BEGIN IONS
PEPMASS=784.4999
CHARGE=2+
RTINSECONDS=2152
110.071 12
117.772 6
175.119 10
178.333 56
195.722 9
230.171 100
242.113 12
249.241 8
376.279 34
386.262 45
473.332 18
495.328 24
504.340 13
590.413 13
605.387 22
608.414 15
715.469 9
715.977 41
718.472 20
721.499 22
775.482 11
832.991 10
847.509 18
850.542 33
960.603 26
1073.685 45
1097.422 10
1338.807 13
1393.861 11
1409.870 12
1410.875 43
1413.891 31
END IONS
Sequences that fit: {"HK(tmt)LLELTQK(tmt)": 0.99}
Modifications: a TMT 6/10/11-plex tag on K2 and a TMT 6/10/11-plex tag on K9
Mass error: -0.7 ppm
Protein match: Transport and Golgi organization protein 1 homolog (MIA3, Q5JRA6)
Position in protein: 1624-1632
Organism: Homo sapiens
Neutral mass: 1566.985 Da
Annotation:
m/z 110.071: H immonium
m/z 230.171: whole tag
m/z 376.279: y1
m/z 495.328: b2
m/z 504.340: y2
m/z 605.387: y3
m/z 608.414: b3
m/z 715.977: y8^2
m/z 718.472: y4
m/z 721.499: b4
m/z 847.509: y5
m/z 850.542: b5
m/z 960.603: y6
m/z 1073.685: y7

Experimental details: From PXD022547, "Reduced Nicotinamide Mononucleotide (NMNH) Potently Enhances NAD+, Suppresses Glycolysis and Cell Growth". The sample was obtained from Homo sapiens. Sample details: material: cultured cells. Protein digestion was performed with trypsin. Tandem mass spectra were obtained on Orbitrap Fusion Lumos by means of HCD fragmentation.